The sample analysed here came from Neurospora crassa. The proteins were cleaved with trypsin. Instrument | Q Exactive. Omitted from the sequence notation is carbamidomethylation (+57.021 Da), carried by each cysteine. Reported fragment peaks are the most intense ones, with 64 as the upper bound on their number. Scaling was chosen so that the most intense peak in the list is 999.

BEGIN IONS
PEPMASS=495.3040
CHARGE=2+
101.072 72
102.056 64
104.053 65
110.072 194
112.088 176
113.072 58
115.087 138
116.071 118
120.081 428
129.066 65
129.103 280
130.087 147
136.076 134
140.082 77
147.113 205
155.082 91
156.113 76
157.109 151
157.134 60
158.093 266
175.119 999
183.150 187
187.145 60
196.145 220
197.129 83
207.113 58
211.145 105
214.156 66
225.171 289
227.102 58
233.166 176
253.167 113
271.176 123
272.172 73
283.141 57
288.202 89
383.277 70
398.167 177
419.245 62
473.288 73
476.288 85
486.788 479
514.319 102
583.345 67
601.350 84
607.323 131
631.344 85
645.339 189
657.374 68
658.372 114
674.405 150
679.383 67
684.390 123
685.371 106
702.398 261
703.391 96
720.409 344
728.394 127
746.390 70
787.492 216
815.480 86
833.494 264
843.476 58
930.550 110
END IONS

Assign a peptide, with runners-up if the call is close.
RLLMSTLR
Match confidence: very likely, 90%
Close rivals: none close

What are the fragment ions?
mz,ion
104.053,immonium M
112.088,immonium R-NH3
157.109,y_1-H2O
158.093,y_1-NH3
175.119,y_1
253.167,b_2-NH3
271.176,y_2-NH3
288.202,y_2
383.277,b_3
476.288,y_4
486.788,parent-NH3^2
514.319,b_4
583.345,b_5-H2O
601.350,b_5
607.323,y_5
674.405,a_6
684.390,b_6-H2O
685.371,b_6-NH3
702.398,b_6
720.409,y_6
787.492,a_7
815.480,b_7
833.494,y_7

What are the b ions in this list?
b3, b4, b5, b6 and b7.